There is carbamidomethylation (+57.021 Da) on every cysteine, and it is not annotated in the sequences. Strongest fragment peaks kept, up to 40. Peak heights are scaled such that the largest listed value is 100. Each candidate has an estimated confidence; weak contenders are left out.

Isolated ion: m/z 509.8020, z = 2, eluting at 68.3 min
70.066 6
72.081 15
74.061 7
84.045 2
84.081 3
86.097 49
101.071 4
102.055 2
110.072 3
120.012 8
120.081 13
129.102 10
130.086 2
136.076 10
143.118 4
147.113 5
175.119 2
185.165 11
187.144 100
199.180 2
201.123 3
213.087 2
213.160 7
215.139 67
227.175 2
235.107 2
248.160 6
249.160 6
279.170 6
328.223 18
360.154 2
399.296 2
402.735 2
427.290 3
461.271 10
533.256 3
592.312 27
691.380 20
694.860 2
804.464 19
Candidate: TLLVMGGVTK
Conf.: confident
Could also be: none found
Modified residues: none
Chemical formula: C45H83N11O13S
Calculated monoisotopic mass: 1017.5893 Da
Precursor mass error: +0.2 ppm
Bonds covered: 6 of 9
Precursor neutral mass: 1017.589 Da
Explained peaks: 72.081 -> imm. V, 74.061 -> a1+, 84.081 -> imm. K-NH3, 86.097 -> imm. L/I, 129.102 -> y1-H2O+, 130.086 -> y1-NH3+, 147.113 -> y1+, 185.165 -> LV-CO internal, 187.144 -> a2+, 199.180 -> LL-CO internal, 201.123 -> VT internal, 213.160 -> LV internal, 215.139 -> b2+, 227.175 -> LL internal, 248.160 -> y2+, 328.223 -> b3+, 399.296 -> a4+, 402.735 -> y8++, 427.290 -> b4+, 461.271 -> y5+, 592.312 -> y6+, 691.380 -> y7+, 804.464 -> y8+

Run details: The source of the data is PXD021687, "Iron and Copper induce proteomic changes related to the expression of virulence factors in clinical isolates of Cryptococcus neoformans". In terms of species, the sample is from Cryptococcus neoformans VNI. Recorded for this sample: strain: clinical isolate 2807 (VNI); material: cytoplasmic protein extract of yeast cells; medium: minimal medium. Proteins were digested with trypsin. Acquisition was done on Q Exactive HF.